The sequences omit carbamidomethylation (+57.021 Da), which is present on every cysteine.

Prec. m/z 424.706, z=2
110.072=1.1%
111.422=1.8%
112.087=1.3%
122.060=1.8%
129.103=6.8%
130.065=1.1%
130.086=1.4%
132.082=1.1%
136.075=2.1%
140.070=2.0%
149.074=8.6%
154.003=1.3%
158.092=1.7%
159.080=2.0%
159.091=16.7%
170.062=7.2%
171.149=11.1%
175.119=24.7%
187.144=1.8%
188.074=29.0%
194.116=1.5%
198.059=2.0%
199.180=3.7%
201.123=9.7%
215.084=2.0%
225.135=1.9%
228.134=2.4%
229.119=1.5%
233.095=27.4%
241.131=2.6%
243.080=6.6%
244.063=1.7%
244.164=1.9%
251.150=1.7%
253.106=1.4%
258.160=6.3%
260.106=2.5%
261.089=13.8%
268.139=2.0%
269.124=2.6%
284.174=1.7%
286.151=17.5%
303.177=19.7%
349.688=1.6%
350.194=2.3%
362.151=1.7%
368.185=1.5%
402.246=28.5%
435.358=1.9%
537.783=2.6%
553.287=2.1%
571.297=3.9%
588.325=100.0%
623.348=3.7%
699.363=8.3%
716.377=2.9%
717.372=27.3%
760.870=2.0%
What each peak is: {"y1": 175.119, "y2": 303.177, "y3": 402.246, "y4": 588.325, "y5": 717.372, "b2": 261.089, "y1-NH3": 158.092, "y2-NH3": 286.151, "y4-NH3": 571.297, "b2-H2O": 243.080, "b2-NH3": 244.063, "a2": 233.095, "VQ internal": 228.134, "R-NH3 immonium": 112.087, "W immonium": 159.091}
Leading candidate: MQ[Deamidated]WVQR
Estimated confidence: 99%
Mods: deamidation on Q2
Backbone bonds with an ion: 5 of 5
Protein: Probable thioesterase PNKD (PNKD, Q8N490)
Position in protein: 315-320
Taxon: Homo sapiens
Neutral mass: 847.397 Da
Residues whose order the peaks leave open: none

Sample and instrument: The sample material stems from Homo sapiens. Cleavage enzyme: trypsin. Spectra were acquired by HCD fragmentation.